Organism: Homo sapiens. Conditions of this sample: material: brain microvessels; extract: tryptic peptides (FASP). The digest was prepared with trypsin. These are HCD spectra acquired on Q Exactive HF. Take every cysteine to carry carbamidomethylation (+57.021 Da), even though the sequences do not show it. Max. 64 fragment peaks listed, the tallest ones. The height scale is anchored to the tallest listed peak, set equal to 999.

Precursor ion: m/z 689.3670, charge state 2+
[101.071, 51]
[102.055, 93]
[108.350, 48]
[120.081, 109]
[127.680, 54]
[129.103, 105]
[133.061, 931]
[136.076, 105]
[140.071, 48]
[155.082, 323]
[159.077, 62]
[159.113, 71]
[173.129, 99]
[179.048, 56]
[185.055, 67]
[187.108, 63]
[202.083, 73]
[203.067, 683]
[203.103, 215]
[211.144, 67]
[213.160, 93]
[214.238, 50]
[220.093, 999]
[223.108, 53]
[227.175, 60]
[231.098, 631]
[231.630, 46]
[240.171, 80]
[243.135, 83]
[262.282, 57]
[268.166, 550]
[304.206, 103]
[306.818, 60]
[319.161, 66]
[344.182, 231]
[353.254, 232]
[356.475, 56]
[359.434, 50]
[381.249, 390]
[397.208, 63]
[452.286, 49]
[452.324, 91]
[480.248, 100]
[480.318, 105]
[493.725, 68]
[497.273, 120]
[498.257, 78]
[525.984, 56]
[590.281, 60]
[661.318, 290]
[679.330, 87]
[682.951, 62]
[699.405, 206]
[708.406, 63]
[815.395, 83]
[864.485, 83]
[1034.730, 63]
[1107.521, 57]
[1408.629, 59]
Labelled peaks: y(1) +N at 133.061 | y(2) +S at 220.093 | y(3) +V at 319.161 | y(7) at 699.405 | b(2) +TE at 231.098 | b(3) +L at 344.182 | b(6) +ATY at 679.330 | y(2)-H2O at 202.083 | y(2)-NH3 at 203.067 | b(4)-H2O at 397.208 | b(5)-H2O at 498.257 | b(6)-H2O at 661.318 | b(8)-H2O at 815.395 | a(2) at 203.103 | internal PG at 155.082 | internal VS-CO at 159.113 | internal VS at 187.108 | internal IV at 213.160 | internal II at 227.175 | internal EL at 243.135 | internal PGI at 268.166 | internal PGII at 381.249 | internal PGIIV at 480.318 | E immonium at 102.055 | Y immonium at 136.076
Putative IDs:
* TELATYPGIIVSN | confident
PTMs: none; Molecular formula: C62H100N14O21; Calculated monoisotopic mass: 1376.7187 Da; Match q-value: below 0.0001; Protein match: Dehydrogenase/reductase SDR family member 7 (DHRS7, Q9Y394); Residues: 219-231; Protein's organism: Homo sapiens; Precursor neutral mass: 1376.719 Da; Residues the ladder does not order: T1-E2, A4-Y6, P7-I10